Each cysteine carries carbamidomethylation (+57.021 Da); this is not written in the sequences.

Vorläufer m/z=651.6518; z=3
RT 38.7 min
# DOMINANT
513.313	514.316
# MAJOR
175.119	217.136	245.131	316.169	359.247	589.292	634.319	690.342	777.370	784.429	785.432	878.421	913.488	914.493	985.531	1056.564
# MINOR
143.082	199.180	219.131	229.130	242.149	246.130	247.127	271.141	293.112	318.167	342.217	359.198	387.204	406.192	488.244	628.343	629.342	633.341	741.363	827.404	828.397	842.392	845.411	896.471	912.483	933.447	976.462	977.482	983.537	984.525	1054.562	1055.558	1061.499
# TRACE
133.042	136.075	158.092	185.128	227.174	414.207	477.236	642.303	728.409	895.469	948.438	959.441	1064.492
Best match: LLCGK[+43.0058]ETMVTSTTEPSR 80% / other 20%
Observed mass: 1951.934 Da
Fragment ions: 133.042 = immonium C(cam) | 158.092 = y1-NH3 | 175.119 = y1 | 199.180 = a2 | 227.174 = b2 | 359.198 = y3 | 387.204 = b3 | 414.207 = b7-H2O++ | 488.244 = y4 | 589.292 = y5 | 690.342 = y6 | 777.370 = y7 | 827.404 = b7-H2O | 828.397 = b7-NH3 | 845.411 = b7 | 878.421 = y8 | 959.441 = b8-NH3 | 976.462 = b8 | 977.482 = y9

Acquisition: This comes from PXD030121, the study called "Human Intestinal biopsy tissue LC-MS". The biological source of the sample is Homo sapiens. Experimental condition: material: colon biopsy tissue; clinical group: severe ulcerative colitis; treatment: none (no infliximab history). Proteins were cut into peptides with trypsin. MS/MS on Orbitrap Exploris 480, fragmentation by HCD.